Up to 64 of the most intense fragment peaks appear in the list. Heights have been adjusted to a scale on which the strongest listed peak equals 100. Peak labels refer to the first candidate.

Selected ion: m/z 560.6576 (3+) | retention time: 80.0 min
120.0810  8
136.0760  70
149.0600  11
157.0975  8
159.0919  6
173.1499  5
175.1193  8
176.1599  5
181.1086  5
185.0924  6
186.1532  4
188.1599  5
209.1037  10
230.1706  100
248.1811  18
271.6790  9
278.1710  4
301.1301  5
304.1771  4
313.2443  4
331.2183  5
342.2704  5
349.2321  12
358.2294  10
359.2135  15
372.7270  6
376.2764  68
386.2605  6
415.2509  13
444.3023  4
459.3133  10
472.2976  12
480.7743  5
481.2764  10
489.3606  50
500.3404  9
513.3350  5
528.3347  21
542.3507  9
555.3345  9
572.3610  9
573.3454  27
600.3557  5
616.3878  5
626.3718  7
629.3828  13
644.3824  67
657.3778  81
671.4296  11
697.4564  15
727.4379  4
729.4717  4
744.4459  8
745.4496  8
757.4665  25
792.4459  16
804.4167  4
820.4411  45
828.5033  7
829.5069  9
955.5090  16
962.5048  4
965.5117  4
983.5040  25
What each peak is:
136.0760 → Imm-Y
181.1086 → int(HA-28)
209.1037 → int(HA)
230.1706 → intact tag
301.1301 → int(YH)
349.2321 → y4^2
358.2294 → b1
376.2764 → y1
415.2509 → b2
489.3606 → y2
500.3404 → a3
528.3347 → b3
629.3828 → a4
657.3778 → b4
697.4564 → y4
792.4459 → a5
820.4411 → b5
955.5090 → a6
983.5040 → b6
Best candidate: [+229.1629]-QGLEYYHALK[+229.1629]
Estimated probability: 99%
Alternative assignments: n/a
Theoretical neutral mass: 1678.9448 Da; Explained intensity: 59%; Bonds covered: 8 of 9; Protein match: Acylamino-acid-releasing enzyme (Apeh, Q8R146); Residues: 682-691; Residues whose order the peaks leave open: H7-A8

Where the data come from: The material is from Mus musculus. Proteolysis was carried out with trypsin. Run on Orbitrap Fusion Lumos.